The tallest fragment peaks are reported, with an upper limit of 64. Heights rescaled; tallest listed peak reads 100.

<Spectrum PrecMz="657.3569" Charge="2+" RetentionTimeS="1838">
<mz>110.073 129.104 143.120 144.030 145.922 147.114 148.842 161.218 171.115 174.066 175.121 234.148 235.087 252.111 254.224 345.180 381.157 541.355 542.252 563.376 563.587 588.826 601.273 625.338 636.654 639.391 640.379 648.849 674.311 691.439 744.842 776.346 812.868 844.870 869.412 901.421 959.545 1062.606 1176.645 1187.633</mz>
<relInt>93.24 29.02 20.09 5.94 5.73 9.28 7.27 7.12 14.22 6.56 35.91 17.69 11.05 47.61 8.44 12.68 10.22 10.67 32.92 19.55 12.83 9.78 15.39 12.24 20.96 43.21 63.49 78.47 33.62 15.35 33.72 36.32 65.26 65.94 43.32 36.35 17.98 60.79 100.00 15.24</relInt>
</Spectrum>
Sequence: HNEEIQFLKR, confident, 99%
Chemical formula: C58H92N18O17 | Mass error: +8.0 ppm | Share of listed intensity explained: 41% | Backbone bonds with an ion: 6 of 9 | Species: Homo sapiens | Measured neutral mass: 1312.699 Da
Fragment matches:
y1	175.121
y4	563.376
y5	691.439
y8	1062.606
y9	1176.645
y9^2	588.826
b2	252.111
b3	381.157
b2-NH3	235.087
parent-NH3^2	648.849
immonium H	110.073

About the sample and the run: The sample under study is from Homo sapiens. For digestion, trypsin was used. Acquired with HCD fragmentation.